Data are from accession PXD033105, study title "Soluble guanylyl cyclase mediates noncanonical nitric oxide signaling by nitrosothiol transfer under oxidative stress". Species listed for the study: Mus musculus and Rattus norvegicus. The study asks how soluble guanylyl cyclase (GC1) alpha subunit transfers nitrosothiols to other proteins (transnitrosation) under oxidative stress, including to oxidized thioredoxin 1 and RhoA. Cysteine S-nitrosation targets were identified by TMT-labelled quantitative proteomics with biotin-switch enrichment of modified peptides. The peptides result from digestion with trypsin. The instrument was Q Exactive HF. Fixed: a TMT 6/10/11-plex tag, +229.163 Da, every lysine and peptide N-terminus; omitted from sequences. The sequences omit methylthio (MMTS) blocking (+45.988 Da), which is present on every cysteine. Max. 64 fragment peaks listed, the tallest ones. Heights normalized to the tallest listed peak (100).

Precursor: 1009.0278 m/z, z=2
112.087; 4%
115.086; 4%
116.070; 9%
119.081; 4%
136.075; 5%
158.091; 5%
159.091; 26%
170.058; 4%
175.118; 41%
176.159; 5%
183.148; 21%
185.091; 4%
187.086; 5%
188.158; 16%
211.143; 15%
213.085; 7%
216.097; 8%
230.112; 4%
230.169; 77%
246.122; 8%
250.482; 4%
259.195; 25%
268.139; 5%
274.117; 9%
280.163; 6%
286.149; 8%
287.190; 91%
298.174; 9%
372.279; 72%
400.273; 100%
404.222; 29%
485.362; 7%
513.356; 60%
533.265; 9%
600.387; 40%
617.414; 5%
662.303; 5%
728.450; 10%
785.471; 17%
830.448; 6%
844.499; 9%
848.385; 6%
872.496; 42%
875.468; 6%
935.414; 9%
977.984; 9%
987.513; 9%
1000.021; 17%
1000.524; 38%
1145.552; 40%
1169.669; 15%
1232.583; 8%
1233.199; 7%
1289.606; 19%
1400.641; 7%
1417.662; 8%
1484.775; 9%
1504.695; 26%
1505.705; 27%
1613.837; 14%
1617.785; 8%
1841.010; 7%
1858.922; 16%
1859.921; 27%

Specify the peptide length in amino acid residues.
Its length is 16 residues.

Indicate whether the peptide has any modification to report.
No.

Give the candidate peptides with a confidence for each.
{"GLLSQGSPLSWEETQR": 0.99}

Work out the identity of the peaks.
- 112.09: imm. R-NH3
- 158.09: y1-NH3
- 159.09: imm. W
- 175.12: y1
- 183.15: int PL-CO
- 185.09: int SP
- 211.14: int PL
- 216.10: int SQ
- 230.11: int TQ
- 230.17: cleaved tag
- 246.12: int SW-CO
- 259.20: a1
- 274.12: int SW
- 280.16: int SPL-H2O
- 286.15: y2-NH3
- 287.19: b1
- 298.17: int SPL
- 372.28: a2
- 400.27: b2
- 404.22: y3
- 485.36: a3
- 513.36: b3
- 533.27: y4
- 600.39: b4
- 662.30: y5
- 728.45: b5
- 785.47: b6
- 844.50: a7
- 848.39: y6
- 872.50: b7
- 935.41: y7
- 1000.02: prec-H2O++
- 1000.52: prec-H2O++ M+1
- 1145.55: y9
- 1169.67: b10
- 1232.58: y10
- 1289.61: y11
- 1400.64: y12-NH3
- 1417.66: y12
- 1484.78: b12
- 1504.70: y13
- 1505.71: y13 M+1
- 1613.84: b13
- 1617.79: y14

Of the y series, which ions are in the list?
y1, y3, y4, y5, y6, y7, y9, y10, y11, y12, y13 and y14.

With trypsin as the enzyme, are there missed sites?
Count: 0.

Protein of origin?
Glutamate--cysteine ligase catalytic subunit (Gclc, P97494, Mus musculus), residues 2 to 17; it is shared, with other genes numbering 2.

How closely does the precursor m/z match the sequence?
Calculated m/z 1009.0312 implies an error of -3.4 ppm.